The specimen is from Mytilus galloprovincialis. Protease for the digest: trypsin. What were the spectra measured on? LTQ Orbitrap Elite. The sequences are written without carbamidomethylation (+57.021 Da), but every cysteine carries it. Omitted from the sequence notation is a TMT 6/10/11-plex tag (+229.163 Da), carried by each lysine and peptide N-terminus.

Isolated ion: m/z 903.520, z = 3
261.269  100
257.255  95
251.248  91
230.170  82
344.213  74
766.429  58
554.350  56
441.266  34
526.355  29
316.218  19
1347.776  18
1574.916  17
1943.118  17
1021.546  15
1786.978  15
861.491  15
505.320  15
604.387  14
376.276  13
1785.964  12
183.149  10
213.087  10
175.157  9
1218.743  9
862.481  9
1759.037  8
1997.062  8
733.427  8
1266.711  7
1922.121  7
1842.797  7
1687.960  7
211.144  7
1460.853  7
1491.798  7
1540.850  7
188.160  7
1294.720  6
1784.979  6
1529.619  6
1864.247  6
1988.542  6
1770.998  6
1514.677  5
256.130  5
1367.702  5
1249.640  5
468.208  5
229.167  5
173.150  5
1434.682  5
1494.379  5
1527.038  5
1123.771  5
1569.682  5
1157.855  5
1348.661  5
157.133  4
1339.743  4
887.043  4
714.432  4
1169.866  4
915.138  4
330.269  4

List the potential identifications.
NPLPDPSAINLEKQEVEK
Match probability: 99%

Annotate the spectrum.
183.149 -> int PL-CO, 211.144 -> int PL, 213.087 -> int PD, 230.170 -> cleaved tag, 256.130 -> int PSA, 316.218 -> a1, 344.213 -> b1, 376.276 -> y1, 441.266 -> b2, 468.208 -> int PDPSA, 505.320 -> y2, 526.355 -> a3, 554.350 -> b3, 604.387 -> y3, 714.432 -> int NLEK, 733.427 -> y4, 766.429 -> b5, 861.491 -> y5, 1021.546 -> b8, 1218.743 -> y6, 1347.776 -> y7, 1574.916 -> y9, 1759.037 -> y11, 1943.118 -> y13

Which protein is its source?
Thymosin beta (MGAL_10B004180, A0A8B6DDV4), residues 111 to 128.

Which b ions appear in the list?
b1, b2, b3, b5 and b8.

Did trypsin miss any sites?
1 found, after K13.

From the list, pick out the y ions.
y1, y2, y3, y4, y5, y6, y7, y9, y11 and y13.